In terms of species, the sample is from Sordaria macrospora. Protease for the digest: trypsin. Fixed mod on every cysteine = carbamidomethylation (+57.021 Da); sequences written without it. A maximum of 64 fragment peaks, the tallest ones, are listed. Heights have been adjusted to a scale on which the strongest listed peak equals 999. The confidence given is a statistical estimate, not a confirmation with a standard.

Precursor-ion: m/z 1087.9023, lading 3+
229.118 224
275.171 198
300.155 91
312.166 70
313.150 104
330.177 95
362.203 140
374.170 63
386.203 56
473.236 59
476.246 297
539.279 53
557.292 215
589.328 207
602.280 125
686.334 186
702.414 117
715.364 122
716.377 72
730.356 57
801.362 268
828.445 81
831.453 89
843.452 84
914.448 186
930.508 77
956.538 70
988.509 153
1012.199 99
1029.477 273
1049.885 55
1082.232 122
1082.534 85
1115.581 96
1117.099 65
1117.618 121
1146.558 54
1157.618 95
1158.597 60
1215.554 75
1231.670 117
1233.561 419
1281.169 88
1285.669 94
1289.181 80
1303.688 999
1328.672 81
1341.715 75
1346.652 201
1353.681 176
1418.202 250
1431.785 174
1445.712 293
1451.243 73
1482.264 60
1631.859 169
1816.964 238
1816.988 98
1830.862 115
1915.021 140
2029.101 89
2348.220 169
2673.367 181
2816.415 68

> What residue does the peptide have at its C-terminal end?
Q, glutamine.

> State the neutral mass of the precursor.
3260.685 Da, calculated as (m/z − 1.00728) × 3.

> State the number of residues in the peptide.
The peptide is 30 residues long.

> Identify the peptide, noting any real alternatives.
DLAKEEDIDGFLVGGASLKPEFVEIINSKQ (confident)

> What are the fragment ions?
229.118 [b(2)], 275.171 [y(2)], 300.155 [b(3)], 312.166 [internal NSK-H2O], 330.177 [internal NSK], 362.203 [y(3)], 374.170 [internal PEF], 473.236 [internal PEFV], 476.246 [y(4)], 539.279 [b(5)-H2O], 557.292 [b(5)], 589.328 [y(5)], 602.280 [internal PEFVE], 686.334 [b(6)], 702.414 [y(6)], 715.364 [internal PEFVEI], 801.362 [b(7)], 831.453 [y(7)], 843.452 [y(15)-NH3^2], 914.448 [b(8)], 1029.477 [b(9)], 1082.232 [parent-NH3^3], 1215.554 [b(11)-H2O], 1233.561 [b(11)], 1285.669 [y(11)-H2O], 1303.688 [y(11)], 1328.672 [b(25)-NH3^2], 1346.652 [b(12)], 1431.785 [y(12)], 1445.712 [b(13)], 1816.988 [y(17)], 2673.367 [b(25)], 2816.415 [y(26)-H2O]

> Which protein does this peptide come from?
Triosephosphate isomerase (SMACR_02004, A0A8S8ZJU5), residues 221 to 250.

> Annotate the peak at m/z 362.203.
m/z 362.203 is identified as y(3), representing the last 3 residues (SKQ), charge 1+.

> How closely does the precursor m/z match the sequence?
Taking 1087.9012 as the calculated m/z, the error equals +1.1 ppm.

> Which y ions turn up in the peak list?
y2, y3, y4, y5, y6, y7, y11, y12 and y17.